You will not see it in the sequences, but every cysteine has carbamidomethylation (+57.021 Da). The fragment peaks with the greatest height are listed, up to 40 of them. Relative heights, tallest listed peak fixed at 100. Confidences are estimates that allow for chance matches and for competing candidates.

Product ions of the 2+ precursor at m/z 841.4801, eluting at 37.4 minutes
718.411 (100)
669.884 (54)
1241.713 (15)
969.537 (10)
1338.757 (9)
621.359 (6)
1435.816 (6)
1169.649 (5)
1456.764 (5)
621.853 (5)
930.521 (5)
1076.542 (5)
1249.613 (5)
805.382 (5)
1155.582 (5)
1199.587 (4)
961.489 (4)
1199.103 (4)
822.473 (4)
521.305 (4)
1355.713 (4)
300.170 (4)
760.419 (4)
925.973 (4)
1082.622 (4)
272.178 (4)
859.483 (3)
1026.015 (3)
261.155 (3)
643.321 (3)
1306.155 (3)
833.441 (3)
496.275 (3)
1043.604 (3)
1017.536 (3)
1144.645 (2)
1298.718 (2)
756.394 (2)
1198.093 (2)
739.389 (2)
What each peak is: 760.419 y(6); 859.483 y(7); 930.521 y(8); 1043.604 y(9); 1144.645 y(10); 1241.713 y(11); 621.359 y(11)++; 1338.757 y(12); 669.884 y(12)++; 1435.816 y(13); 718.411 y(13)++
Peptide call: FVPPPTLAVTEELLR (prob. 0.99)
Theoretical neutral mass: 1680.9451 Da | Bonds covered: 8 of 14 | Precursor neutral mass: 1680.946 Da | Specificity: one end was not made by the enzyme

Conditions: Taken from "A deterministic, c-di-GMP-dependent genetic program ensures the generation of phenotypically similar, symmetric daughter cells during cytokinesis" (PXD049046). The sample was obtained from Myxococcus xanthus. Cells with biotin 100 µM and cephalexin 35 µg/ml for 4 h; RIPA lysis, streptavidin bead enrichment, on-bead trypsin digest, C18 desalting; nanoLC C18 40 min gradient, Orbitrap Exploris 480, data-dependent acquisition. Sample conditions: material: cells; treatment: biotin 100 µM and cephalexin 35 µg/ml; time: 4 h; medium: 1% CTT liquid medium; extract: streptavidin enrichment of biotinylated proteins, on-bead tryptic digest. Digestion enzyme: trypsin. Run on Orbitrap Exploris 480, fragmented with HCD.